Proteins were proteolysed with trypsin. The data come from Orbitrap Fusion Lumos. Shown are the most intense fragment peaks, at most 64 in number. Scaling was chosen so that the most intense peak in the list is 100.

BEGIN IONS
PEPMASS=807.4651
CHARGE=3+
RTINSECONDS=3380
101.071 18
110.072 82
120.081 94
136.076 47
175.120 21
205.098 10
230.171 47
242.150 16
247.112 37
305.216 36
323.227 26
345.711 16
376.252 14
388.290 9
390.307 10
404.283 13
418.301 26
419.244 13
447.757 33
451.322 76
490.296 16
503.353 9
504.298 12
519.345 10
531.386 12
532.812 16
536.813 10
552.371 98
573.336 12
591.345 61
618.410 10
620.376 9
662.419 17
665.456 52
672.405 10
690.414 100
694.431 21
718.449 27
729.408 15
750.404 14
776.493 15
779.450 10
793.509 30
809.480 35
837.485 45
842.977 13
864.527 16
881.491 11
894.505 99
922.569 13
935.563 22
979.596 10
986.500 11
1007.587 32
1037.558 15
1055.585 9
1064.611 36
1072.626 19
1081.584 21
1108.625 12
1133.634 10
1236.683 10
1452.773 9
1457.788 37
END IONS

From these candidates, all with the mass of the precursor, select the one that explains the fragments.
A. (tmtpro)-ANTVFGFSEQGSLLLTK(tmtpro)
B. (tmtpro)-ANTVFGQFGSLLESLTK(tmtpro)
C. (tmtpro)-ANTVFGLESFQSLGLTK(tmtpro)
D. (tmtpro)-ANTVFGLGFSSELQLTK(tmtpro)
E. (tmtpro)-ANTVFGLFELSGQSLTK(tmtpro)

Candidate D.

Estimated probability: 99%
Peaks accounted for: 101.071 Imm-Q; 120.081 Imm-F; 205.098 int FG; 242.150 int LQ; 305.216 whole tag; 376.252 b1; 451.322 y1; 490.296 b2; 552.371 y2; 573.336 b3-H2O; 591.345 b3; 662.419 a4; 665.456 y3; 672.405 b4-H2O; 690.414 b4; 776.493 y4-NH3; 793.509 y4; 837.485 b5; 894.505 b6; 979.596 a7; 1007.587 b7; 1064.611 b8